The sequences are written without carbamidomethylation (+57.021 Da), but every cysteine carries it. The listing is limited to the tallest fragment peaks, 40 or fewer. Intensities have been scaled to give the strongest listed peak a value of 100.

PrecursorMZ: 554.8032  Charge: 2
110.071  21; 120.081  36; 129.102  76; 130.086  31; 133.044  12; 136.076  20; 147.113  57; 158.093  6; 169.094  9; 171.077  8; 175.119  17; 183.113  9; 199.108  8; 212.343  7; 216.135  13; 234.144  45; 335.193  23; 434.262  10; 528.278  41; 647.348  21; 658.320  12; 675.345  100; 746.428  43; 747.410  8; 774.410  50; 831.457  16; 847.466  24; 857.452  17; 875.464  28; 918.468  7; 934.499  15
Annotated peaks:
b5	675.345
y1-H2O	129.102
y1	147.113
b6	774.410
y2	234.144
b4	528.278
imm(F)	120.081
y1-NH3	130.086
b7	875.464
a7	847.466
y3	335.193
a5	647.348
b7-H2O	857.452
y8-H2O	934.499
y2-H2O	216.135
b5-NH3	658.320
y4	434.262
Peptide: REELFVTSK
How sure: 99%
Alternatives: none
Modified residues: none | Formula: C49H81N13O16 | Backbone bonds with an ion: 5 of 8 | Order not fixed by the main ion series: R1-L4

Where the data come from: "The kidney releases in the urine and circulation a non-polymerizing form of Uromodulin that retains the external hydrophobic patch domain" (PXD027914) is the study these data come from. Taxon: Homo sapiens. Recorded for this sample: material: urine; method: Orbitrap Exploris 480, FAIMS 3 compensation voltages, 180 min gradient. The protease here was trypsin. Fragmentation used: HCD.